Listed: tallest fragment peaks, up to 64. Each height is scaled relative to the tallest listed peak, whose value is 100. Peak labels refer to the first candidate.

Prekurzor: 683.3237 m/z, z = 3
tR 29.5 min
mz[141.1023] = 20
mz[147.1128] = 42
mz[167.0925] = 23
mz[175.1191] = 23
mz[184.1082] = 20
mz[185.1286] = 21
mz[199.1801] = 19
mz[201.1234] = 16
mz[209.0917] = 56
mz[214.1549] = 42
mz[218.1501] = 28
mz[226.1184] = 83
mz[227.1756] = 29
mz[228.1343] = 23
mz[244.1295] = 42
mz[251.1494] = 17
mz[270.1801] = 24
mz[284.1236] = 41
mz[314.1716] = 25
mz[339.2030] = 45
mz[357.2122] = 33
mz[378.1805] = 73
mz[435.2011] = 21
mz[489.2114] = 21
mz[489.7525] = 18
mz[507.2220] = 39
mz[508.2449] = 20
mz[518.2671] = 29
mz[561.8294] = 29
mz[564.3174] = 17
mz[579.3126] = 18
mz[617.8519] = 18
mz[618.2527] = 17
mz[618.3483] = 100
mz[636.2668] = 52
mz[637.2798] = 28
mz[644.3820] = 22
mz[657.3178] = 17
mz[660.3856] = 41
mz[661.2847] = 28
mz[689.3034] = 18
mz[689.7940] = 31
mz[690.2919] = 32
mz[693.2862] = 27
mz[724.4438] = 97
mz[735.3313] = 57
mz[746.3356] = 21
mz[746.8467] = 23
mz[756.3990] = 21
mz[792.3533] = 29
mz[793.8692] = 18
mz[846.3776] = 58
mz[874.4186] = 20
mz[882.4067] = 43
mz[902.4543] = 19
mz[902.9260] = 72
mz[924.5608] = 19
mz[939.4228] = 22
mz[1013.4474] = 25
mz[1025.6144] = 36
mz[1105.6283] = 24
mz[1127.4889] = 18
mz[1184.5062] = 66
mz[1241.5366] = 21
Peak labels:
147.1128	y1
218.1501	y2
378.1805	y3
507.2220	y4
636.2668	y5
735.3313	y6
882.4067	y7
1013.4474	y8
1127.4889	y9
1184.5062	y10
689.7940	y11++
746.3356	y12++
846.3776	y14++
902.9260	y15++
244.1295	b2
357.2122	b3
518.2671	b9++
657.3178	b11++
201.1234	y2-NH3
489.2114	y4-H2O
618.2527	y5-H2O
226.1184	b2-H2O
339.2030	b3-H2O
185.1286	int LA
314.1716	int LAE
690.2919	y11++ iso1
Match: DKLAELH(cam)GNMFVEEC(cam)AK [moderate, 65%]; or DKLAE(cam)LHGNMFVEEC(cam)AK [very low, 5%]
The doubt is over which residue is modified.
Observed mass: 2046.949 Da

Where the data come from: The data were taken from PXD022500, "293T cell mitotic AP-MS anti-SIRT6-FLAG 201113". Species: Homo sapiens. Sample details: strain: HEK293T; material: cells; treatment: paclitaxel (mitotic arrest); time: mitosis; medium: DMEM with 10% fetal bovine serum; extract: anti-FLAG immunoprecipitation, in-gel digest. Protease for the digest: trypsin. How were the spectra acquired? On Q Exactive HF, using HCD.